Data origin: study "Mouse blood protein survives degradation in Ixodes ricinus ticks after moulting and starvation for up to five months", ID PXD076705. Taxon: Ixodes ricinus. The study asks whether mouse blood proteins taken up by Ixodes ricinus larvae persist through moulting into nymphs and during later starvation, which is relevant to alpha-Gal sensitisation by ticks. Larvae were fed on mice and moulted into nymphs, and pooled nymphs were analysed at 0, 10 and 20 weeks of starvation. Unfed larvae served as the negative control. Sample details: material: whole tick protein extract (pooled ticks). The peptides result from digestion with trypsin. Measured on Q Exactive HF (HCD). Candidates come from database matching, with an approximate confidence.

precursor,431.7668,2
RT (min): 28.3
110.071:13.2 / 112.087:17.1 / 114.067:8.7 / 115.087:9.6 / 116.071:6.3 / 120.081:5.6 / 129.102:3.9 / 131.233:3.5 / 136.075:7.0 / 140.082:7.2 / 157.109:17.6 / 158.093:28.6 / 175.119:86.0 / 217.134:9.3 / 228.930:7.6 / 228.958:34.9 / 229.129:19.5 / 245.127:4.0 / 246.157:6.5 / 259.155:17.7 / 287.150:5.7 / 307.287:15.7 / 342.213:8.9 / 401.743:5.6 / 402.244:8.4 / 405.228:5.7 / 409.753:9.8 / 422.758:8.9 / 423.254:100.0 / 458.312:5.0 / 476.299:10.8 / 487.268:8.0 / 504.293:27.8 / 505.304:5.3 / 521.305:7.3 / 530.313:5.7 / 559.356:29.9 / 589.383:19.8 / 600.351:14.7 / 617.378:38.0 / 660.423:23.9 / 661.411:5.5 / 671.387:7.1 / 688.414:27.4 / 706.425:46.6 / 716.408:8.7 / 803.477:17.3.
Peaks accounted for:
m/z 175.119: y1
m/z 246.157: y2
m/z 458.312: y4
m/z 559.356: y5
m/z 706.425: y6
m/z 405.228: b3
m/z 504.293: b4
m/z 617.378: b5
m/z 688.414: b6
m/z 157.109: y1-18
m/z 158.093: y1-17
m/z 229.129: y2-17
m/z 342.213: y3-17
m/z 287.150: b2-17
m/z 487.268: b4-17
m/z 600.351: b5-17
m/z 671.387: b6-17
m/z 476.299: a4
m/z 589.383: a5
m/z 660.423: a6
m/z 422.758: prec-18(2+)
m/z 423.254: prec-17(2+)
m/z 112.087: imm(R-17)
m/z 120.081: imm(F)
Assignment: RFTVLAR
Confidence in the match: 99%
Mods: none
Bonds covered: 6 of 6
Source protein: Putative vitellogenin-2 (V5H7G7)
Location: 1393-1399
Protein's organism: Ixodes ricinus
Neutral mass: 861.519 Da